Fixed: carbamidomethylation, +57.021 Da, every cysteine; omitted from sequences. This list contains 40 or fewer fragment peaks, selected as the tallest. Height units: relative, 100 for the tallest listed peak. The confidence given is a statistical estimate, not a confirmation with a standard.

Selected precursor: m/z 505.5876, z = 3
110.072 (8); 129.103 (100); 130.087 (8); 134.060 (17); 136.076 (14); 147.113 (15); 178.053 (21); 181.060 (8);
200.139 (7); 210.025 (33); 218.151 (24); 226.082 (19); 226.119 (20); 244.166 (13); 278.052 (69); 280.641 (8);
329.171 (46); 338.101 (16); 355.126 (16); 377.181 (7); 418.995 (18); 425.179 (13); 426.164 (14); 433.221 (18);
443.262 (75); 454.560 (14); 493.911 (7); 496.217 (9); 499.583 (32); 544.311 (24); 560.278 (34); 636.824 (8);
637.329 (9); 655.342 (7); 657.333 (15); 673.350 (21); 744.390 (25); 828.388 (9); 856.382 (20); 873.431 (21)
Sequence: QNEAAKEAETPQAK
Probability correct: 99%
Modifications: none
Molecular formula: C62H103N19O25
Calculated mass: 1513.7372 Da
Precursor error: +2.5 ppm
Bonds covered: 8 of 13
Protein: Nucleolar and coiled-body phosphoprotein 1 (NOLC1, Q14978)
Protein's organism: Homo sapiens
Order not fixed by the main ion series: Q1-N2, E3-K6, P11-Q12
Peak identities: y1-H2O 129.103; y4 443.262; p-H2O^3 499.583; y7 744.390; y2 218.151; y5 544.311; y8 873.431; y6 673.350; b2-NH3 226.082; b3-NH3 355.126; y1 147.113; b4-NH3 426.164; b4-H2O 425.179; b5-H2O 496.217; y12^2 iso1 637.329; y1-NH3 130.087; y12^2 636.824; y6-H2O 655.342; b7-H2O^2 377.181; y2-H2O 200.139

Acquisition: The sample material stems from Homo sapiens. Recorded for this sample: treatment: SP1 motif DNA; method: label-free; reduction/alkylation: DTT and iodoacetamide. Protein digestion was performed with trypsin. Fragmentation | HCD.